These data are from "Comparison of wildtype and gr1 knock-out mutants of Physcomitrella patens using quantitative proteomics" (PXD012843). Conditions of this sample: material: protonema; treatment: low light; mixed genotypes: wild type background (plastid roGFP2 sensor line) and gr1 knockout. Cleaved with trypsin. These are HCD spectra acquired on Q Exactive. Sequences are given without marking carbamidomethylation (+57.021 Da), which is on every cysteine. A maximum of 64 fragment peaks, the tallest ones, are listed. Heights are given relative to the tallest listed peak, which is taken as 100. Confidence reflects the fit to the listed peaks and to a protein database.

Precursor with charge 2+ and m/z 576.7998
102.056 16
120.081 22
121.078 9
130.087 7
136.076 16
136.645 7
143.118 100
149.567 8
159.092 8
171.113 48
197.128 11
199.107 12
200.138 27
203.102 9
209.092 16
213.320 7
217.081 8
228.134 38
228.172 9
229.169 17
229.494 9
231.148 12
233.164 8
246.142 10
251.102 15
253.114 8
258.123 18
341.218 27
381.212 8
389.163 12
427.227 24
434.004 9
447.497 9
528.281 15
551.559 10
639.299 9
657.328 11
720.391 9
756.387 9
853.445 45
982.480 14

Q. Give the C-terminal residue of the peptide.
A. Lysine, symbol K.

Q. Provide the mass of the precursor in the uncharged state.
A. Neutral mass = 2 × (m/z − 1.00728) = 1151.585 Da.

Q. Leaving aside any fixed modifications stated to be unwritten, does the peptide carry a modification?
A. No modifications to list.

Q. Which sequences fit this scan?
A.
* GIEPVEFSFK, 99%

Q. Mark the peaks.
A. 381.21 y3, 528.28 y4, 657.33 y5, 756.39 y6, 853.45 y7, 427.23 y7(2+), 982.48 y8, 171.11 b2, 130.09 y1-17, 143.12 a2, 197.13 int(PV), 102.06 imm(E), 120.08 imm(F)

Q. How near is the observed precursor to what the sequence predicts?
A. The error is -1.1 ppm relative to the theoretical m/z of 576.8004.

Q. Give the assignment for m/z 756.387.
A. The m/z 756.387 peak is y6, meaning the last 6 residues (VEFSFK), charge 1+.

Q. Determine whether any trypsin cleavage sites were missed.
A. Zero missed sites.

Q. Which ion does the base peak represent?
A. At m/z 143.118: a2, corresponding to the first 2 residues (GI), charge 1+, minus CO.